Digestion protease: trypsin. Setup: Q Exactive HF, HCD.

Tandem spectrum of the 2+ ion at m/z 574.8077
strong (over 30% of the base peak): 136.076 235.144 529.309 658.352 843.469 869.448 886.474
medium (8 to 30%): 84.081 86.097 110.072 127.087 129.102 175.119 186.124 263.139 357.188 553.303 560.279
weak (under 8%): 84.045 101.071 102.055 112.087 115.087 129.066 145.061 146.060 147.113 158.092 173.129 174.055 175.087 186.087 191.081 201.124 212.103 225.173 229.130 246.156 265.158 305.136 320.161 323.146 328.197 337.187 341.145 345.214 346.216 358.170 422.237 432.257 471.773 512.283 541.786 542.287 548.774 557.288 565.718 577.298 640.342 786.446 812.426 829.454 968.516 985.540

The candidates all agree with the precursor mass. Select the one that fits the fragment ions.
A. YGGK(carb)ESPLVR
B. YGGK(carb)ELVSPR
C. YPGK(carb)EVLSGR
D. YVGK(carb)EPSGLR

It is D, YVGK(carb)EPSGLR. The b and y ion matches total 2 for A, 2 for B, 3 for C and 10 for D.

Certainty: 0.90
Interpreted peaks:
mz,ion
175.119,y1 +R
432.257,y4 +SGL
529.309,y5 +P
265.158,y5++
658.352,y6 +E
829.454,y7 +K(carb)
886.474,y8 +G
985.540,y9 +V
263.139,b2 +YV
320.161,b3 +G
158.092,y1-NH3
328.197,y3-NH3
512.283,y5-NH3
640.342,y6-H2O
812.426,y7-NH3
869.448,y8-NH3
968.516,y9-NH3
235.144,a2
145.061,internal SG
229.130,internal GK(carb)
358.170,internal GK(carb)E
84.045,Imm-E-H2O
86.097,Imm-L/I
102.055,Imm-E
112.087,Imm-R-NH3
136.076,Imm-Y